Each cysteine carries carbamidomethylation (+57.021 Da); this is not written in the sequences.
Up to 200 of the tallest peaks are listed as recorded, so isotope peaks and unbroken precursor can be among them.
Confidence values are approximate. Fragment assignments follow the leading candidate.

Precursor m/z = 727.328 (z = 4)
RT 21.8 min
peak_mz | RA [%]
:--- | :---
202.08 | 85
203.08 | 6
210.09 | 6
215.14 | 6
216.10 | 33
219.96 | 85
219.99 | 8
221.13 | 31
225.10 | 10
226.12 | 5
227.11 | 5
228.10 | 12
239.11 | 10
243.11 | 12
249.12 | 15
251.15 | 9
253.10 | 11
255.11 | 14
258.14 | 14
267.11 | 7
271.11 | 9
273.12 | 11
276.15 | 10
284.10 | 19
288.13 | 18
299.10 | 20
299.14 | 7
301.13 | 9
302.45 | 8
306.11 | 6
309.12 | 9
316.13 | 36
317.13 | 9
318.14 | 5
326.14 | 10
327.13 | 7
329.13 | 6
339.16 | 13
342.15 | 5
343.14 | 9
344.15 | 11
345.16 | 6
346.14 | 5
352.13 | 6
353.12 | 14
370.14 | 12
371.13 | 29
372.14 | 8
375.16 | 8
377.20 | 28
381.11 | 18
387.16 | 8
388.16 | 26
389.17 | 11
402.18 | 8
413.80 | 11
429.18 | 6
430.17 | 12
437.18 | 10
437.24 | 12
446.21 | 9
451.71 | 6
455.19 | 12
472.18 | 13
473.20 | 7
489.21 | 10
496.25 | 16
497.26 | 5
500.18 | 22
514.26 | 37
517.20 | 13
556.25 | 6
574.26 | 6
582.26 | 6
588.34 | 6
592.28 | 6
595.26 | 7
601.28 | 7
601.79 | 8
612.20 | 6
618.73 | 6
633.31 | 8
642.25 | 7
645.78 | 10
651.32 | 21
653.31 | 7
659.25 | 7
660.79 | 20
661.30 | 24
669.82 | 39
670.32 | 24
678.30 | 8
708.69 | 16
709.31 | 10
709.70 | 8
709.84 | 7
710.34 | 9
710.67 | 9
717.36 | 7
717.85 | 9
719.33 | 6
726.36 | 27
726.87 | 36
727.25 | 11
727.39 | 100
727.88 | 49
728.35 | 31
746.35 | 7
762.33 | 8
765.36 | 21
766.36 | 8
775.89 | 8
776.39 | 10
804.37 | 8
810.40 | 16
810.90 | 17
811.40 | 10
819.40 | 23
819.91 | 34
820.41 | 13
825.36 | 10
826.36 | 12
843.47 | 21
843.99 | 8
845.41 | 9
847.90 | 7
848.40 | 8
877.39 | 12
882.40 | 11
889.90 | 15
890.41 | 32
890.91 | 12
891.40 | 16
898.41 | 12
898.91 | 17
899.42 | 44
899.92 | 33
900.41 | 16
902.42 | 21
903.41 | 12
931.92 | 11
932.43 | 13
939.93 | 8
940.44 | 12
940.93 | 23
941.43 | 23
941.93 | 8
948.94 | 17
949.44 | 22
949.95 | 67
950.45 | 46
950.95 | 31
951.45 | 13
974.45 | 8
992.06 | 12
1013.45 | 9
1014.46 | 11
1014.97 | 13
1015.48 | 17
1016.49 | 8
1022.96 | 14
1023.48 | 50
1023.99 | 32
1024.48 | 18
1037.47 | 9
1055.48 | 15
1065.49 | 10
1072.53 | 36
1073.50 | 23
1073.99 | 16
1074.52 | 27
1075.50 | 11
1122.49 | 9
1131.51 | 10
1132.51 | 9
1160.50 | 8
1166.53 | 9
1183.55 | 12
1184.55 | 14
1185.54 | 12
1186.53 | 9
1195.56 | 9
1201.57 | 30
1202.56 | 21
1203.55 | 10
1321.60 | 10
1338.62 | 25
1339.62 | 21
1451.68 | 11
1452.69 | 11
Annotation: 276.15 -> y2 +EK | 377.20 -> y3 +T | 514.26 -> y4 +H | 651.32 -> y5 +H | 765.36 -> y6 +N | 902.42 -> y7 +H | 451.71 -> y7²⁺ | 1072.53 -> y9 +GL | 1201.57 -> y10 +E | 601.28 -> y10²⁺ | 1338.62 -> y11 +H | 669.82 -> y11²⁺ | 775.89 -> y13²⁺ +VL | 819.40 -> y14²⁺ +S | 899.42 -> y15²⁺ +C | 949.95 -> y16²⁺ +T | 1023.48 -> y17²⁺ +F | 1131.51 -> y19²⁺ +N[Deamidated]T | 1195.56 -> y21²⁺ +AG | 202.08 -> b2 +SN | 388.16 -> b3 +W | 517.20 -> b4 +E | 258.14 -> y2-H2O | 496.25 -> y4-H2O | 249.12 -> y4-NH3²⁺ | 633.31 -> y5-H2O | 1055.48 -> y9-NH3 | 1183.55 -> y10-H2O | 1184.55 -> y10-NH3 | 592.28 -> y10-H2O²⁺ | 1321.60 -> y11-NH3 | 661.30 -> y11-NH3²⁺ | 717.36 -> y12-H2O²⁺ | 717.85 -> y12-NH3²⁺ | 810.40 -> y14-H2O²⁺ | 890.41 -> y15-H2O²⁺ | 940.93 -> y16-H2O²⁺ | 1014.46 -> y17-H2O²⁺ | 1065.49 -> y18-NH3²⁺ | 1186.53 -> y21-H2O²⁺ | 370.14 -> b3-H2O | 371.13 -> b3-NH3 | 500.18 -> b4-NH3 | 489.21 -> a4 | 239.11 -> int(HT) | 251.15 -> int(LH) | 267.11 -> int(HE) | 288.13 -> int(WE-CO) | 316.13 -> int(WE) | 387.16 -> int(WEA) | 389.17 -> int(HNH) | 430.17 -> int(NWE) | 203.08 -> b2 isotope | 317.13 -> int(WE) isotope | 601.79 -> y10²⁺ isotope | 670.32 -> y11²⁺ isotope | 766.36 -> y6 isotope | 776.39 -> y13²⁺ isotope | 810.90 -> y14-H2O²⁺ isotope | 811.40 -> y14-H2O²⁺ 2nd isotope | 819.91 -> y14²⁺ isotope | 820.41 -> y14²⁺ 2nd isotope | 890.91 -> y15-H2O²⁺ isotope | 903.41 -> y7 isotope | 941.43 -> y16-H2O²⁺ isotope | 941.93 -> y16-H2O²⁺ 2nd isotope | 950.45 -> y16²⁺ isotope | 950.95 -> y16²⁺ 2nd isotope | 951.45 -> y16²⁺ 3rd isotope | 1014.97 -> y17-H2O²⁺ isotope | 1023.99 -> y17²⁺ isotope | 1024.48 -> y17²⁺ 2nd isotope | 1339.62 -> y11 isotope
Likeliest peptide: SNWEAGN[Deamidated]TFTCSVLHEGLHNHHTEK 95%
Modified residues: deamidation on N7 | Formula: C124H180N38O42S | Monoisotopic mass: 2905.2838 Da | Share of listed intensity explained: 48% | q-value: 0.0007

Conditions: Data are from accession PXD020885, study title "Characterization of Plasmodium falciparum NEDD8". The sample derives from Saccharomyces cerevisiae. Sample details: strain: BY4741; material: anti-HA immunoprecipitate of cell lysate; genotype: rub1 deletion expressing HA-tagged P. falciparum NEDD8; treatment: anti-HA immunoprecipitation; medium: YPD; extract: in-gel tryptic digest. The peptides result from digestion with trypsin. Data were collected with HCD fragmentation on Q Exactive HF.